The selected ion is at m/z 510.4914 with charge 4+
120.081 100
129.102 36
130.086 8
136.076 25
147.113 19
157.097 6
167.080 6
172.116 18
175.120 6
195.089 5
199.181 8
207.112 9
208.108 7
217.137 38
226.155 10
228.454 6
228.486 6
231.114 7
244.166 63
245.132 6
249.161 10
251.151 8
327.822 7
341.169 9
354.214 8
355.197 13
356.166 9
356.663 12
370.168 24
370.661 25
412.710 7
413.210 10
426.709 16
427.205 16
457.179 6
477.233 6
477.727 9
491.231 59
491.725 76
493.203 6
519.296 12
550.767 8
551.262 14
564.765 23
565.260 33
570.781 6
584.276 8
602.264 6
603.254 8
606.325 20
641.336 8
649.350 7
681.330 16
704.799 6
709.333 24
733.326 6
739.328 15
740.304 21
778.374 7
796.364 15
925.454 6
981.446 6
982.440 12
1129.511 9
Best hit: QPGHAEHLEFPSCSFQPK
Confidence: 0.90
Other possibilities: nothing close
Modified residues: none
Theoretical neutral mass: 2037.9367 Da
Explained intensity: 68%
Bond coverage: 7 of 17
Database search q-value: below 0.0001
Neutral mass: 2037.936 Da
Explained peaks: 120.081 immonium F | 129.102 y1-H2O | 130.086 y1-NH3 | 147.113 y1 | 195.089 internal GH | 208.108 b2-H2O | 226.155 y2-H2O | 244.166 y2 | 251.151 internal HL | 354.214 y3-H2O | 355.197 y3-NH3 | 370.168 b7-H2O^2+ | 370.661 b7-NH3^2+ | 426.709 b8-H2O^2+ | 427.205 b8-NH3^2+ | 491.231 b5 | 491.725 b9-NH3^2+ | 519.296 y4 | 564.765 b10-H2O^2+ | 565.260 b10-NH3^2+ | 602.264 b6-H2O | 603.254 b6-NH3 | 606.325 y5 | 709.333 y6 | 739.328 b7-H2O | 740.304 b7-NH3 | 796.364 y7 | 981.446 b9-H2O | 982.440 b9-NH3 | 1129.511 b10-NH3

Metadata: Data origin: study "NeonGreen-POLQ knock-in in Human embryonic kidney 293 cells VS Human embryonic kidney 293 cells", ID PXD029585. Sample from Homo sapiens. The sample: strain: HEK-293T; material: nuclear extract; extract: mNeonGreen-Trap immunoprecipitation. Enzyme: trypsin. Instrument and fragmentation method: Orbitrap Exploris 480, HCD.